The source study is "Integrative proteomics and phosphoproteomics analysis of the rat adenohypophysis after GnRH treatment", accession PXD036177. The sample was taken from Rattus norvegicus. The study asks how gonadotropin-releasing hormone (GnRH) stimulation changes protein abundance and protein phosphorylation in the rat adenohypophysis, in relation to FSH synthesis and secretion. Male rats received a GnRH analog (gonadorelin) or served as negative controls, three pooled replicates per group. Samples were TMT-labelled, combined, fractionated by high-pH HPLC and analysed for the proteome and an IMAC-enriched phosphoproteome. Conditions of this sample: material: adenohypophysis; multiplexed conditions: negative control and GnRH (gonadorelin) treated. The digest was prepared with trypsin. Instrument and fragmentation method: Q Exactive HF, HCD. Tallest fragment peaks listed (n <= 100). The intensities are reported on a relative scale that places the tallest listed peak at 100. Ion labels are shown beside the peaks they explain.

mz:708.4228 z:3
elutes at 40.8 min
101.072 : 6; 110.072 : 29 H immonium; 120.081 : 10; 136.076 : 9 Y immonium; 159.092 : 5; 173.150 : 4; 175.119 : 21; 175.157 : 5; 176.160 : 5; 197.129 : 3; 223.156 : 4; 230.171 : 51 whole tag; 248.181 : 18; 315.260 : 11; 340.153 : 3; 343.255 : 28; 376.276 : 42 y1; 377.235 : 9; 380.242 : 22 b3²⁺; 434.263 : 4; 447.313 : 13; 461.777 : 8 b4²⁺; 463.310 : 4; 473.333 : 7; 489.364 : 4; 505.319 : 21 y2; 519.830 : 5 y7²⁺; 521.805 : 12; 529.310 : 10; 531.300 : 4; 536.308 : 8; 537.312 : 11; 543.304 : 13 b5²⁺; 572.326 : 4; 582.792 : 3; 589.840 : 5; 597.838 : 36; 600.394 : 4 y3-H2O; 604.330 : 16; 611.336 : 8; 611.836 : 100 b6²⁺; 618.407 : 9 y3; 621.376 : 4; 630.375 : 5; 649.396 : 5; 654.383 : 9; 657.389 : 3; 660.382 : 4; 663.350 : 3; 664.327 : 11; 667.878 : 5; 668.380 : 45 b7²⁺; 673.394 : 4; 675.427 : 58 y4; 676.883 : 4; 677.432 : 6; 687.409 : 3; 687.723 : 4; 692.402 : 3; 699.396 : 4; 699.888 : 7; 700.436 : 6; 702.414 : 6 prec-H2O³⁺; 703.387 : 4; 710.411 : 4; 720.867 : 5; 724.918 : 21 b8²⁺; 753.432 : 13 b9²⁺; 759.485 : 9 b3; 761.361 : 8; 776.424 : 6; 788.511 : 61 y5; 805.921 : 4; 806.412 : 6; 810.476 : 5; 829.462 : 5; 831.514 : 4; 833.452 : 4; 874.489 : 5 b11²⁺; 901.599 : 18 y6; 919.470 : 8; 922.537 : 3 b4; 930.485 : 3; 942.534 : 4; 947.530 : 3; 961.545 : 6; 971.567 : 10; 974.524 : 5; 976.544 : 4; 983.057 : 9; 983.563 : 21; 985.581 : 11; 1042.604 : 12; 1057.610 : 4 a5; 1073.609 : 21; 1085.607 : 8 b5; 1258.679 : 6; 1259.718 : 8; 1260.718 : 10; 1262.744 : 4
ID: [TMT6plex]-GK[TMT6plex]DYYHILGIEK[TMT6plex], probability 0.99
Elemental formula: C91[13C]12H162N19[15N]3O25 | Theoretical neutral mass: 2122.2395 Da | Precursor error: +3.3 ppm | Share of listed intensity explained: 50% | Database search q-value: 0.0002 | Neutral mass: 2122.247 Da | Order not shown by the fragments: G1-D3